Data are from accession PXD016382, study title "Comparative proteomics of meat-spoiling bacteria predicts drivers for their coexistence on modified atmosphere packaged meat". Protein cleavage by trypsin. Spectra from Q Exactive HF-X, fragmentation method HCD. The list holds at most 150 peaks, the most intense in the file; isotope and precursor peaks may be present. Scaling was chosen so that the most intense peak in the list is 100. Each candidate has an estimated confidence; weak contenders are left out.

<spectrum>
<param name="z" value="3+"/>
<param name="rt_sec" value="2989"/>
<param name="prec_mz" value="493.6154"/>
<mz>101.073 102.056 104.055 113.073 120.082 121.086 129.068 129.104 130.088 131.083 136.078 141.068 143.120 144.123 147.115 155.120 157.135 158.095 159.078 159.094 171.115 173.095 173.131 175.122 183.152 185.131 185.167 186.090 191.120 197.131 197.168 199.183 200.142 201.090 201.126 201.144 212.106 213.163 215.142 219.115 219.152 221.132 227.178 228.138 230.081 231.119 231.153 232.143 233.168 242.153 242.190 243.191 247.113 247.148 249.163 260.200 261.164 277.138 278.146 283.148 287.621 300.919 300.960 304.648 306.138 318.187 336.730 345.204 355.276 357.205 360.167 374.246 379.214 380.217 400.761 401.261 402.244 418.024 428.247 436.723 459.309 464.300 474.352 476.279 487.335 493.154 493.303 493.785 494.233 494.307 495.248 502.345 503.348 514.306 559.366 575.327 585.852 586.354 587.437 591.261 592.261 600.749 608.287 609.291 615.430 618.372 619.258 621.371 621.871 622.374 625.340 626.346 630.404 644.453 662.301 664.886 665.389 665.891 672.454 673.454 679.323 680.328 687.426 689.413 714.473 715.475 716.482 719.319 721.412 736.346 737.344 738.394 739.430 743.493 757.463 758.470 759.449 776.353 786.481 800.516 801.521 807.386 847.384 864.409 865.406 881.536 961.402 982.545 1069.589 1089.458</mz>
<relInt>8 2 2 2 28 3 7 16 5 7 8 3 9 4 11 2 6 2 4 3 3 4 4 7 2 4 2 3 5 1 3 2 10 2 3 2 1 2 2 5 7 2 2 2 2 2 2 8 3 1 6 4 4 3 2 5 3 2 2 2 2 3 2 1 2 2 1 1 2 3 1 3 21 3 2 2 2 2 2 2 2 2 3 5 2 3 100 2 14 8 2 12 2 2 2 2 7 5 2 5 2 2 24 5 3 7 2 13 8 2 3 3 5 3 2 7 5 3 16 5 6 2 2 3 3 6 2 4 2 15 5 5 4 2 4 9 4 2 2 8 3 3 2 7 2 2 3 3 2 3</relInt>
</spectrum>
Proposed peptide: KILFIGAGANDFGR
How sure: confident
Chemical formula: C68H107N19O18
Monoisotopic mass: 1477.8041 Da
Precursor mass error: +13.7 ppm
Matched intensity: 32%
Bond coverage: 11 of 13
Order not shown by the fragments: K1-I2, N10-D11
Fragment annotation: 175.122 y1, 232.143 y2, 379.214 y3, 608.287 y5, 304.648 y5^2+, 679.323 y6, 736.346 y7, 807.386 y8, 864.409 y9, 242.190 b2, 355.276 b3, 502.345 b4, 615.430 b5, 672.454 b6, 336.730 b6^2+, 743.493 b7, 800.516 b8, 400.761 b8^2+, 158.095 y1-17, 591.261 y5-17, 662.301 y6-17, 719.319 y7-17, 360.167 y7-17^2+, 847.384 y9-17, 474.352 a4, 587.437 a5, 186.090 internal-GAG, 242.153 internal-IGA, 318.187 internal-FIG, 487.335 internal-ILFI, 120.082 imm F, 121.086 imm F iso1, 380.217 y3 iso1, 503.348 b4 iso1, 592.261 y5-17 iso1, 609.291 y5 iso1, 673.454 b6 iso1, 680.328 y6 iso1, 737.344 y7 iso1, 801.521 b8 iso1, 865.406 y9 iso1